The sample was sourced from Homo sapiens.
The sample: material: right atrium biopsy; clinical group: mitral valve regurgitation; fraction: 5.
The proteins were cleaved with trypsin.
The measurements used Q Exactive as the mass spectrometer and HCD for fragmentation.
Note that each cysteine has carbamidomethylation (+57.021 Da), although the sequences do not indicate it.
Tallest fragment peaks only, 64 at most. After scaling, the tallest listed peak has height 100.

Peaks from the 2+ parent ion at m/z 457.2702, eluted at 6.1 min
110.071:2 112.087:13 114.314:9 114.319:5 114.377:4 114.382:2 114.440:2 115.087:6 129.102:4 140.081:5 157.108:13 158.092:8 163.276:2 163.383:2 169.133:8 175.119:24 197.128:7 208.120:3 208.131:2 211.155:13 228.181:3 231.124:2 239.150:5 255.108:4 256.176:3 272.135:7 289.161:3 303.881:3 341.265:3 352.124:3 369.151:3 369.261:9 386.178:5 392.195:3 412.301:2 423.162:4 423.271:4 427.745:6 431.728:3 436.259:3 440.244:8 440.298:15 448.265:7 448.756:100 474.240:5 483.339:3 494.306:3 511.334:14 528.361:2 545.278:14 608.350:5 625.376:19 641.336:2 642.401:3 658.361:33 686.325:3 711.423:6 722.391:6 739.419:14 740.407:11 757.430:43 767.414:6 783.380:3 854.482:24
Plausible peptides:
  RVIAANNR (secure, 99%)
Mods: none; Chemical formula: C37H68N16O11; Intensity explained: 71%; Bonds covered: 7 of 7; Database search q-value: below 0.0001; Protein: Inositol monophosphatase 1 (IMPA1, P29218); Residues: 249-256; Species: Homo sapiens; Observed mass: 912.526 Da
Peaks accounted for:
448.756	p-NH3^2
757.430	y7
658.361	y6
175.119	y1
625.376	b6
440.298	b4
545.278	y5
511.334	b5
739.419	b7
157.108	y1-H2O
112.087	imm. R-NH3
740.407	y7-NH3
369.261	b3
158.092	y1-NH3
448.265	p-H2O^2
272.135	y2-NH3
711.423	a7
722.391	b7-NH3
474.240	y4
239.150	b2-NH3
608.350	b6-NH3
386.178	y3-NH3
423.271	b4-NH3
483.339	a5
228.181	a2
289.161	y2
256.176	b2
494.306	b5-NH3
341.265	a3
412.301	a4
641.336	y6-NH3